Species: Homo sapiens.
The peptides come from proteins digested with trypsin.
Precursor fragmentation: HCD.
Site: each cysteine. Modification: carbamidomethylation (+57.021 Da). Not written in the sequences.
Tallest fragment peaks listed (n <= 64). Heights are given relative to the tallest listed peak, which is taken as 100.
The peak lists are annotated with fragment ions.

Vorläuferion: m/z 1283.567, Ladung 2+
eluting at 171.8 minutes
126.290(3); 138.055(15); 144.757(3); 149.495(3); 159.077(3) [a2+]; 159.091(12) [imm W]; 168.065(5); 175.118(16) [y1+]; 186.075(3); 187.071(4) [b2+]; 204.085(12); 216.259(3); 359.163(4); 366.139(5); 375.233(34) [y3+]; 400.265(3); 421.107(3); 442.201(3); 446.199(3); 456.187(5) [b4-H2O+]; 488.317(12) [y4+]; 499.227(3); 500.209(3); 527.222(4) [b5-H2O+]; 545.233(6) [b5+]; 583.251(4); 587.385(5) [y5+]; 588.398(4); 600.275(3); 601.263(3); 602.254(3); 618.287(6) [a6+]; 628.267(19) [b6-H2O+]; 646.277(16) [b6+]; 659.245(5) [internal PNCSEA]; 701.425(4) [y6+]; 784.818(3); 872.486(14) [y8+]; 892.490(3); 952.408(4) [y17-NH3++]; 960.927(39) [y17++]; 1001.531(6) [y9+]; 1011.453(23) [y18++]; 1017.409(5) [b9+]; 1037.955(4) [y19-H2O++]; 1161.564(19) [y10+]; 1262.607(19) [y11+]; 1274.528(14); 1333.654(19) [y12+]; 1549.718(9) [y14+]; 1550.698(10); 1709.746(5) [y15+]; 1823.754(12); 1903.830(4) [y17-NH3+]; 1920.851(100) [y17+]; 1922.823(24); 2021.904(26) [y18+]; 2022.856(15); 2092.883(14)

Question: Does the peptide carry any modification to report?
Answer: No modifications to list.

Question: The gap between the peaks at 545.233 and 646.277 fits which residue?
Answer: Here the gap is 101.044, a match for threonine (T) with its residue mass of 101.048.

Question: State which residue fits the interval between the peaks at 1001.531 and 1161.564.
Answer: The residue mass of cysteine (C) with carbamidomethylation is 160.031, which matches the gap of 160.033.

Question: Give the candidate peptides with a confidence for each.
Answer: GETWATPNCSEATCEGNNVISLR (near certain)

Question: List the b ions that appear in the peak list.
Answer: b2, b5, b6 and b9.

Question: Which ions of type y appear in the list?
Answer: y1, y3, y4, y5, y6, y8, y9, y10, y11, y12, y14, y15, y17 and y18.

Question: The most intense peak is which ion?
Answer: What appears at m/z 1920.851 is y17+, namely the last 17 residues (PNCSEATCEGNNVISLR), charge 1+.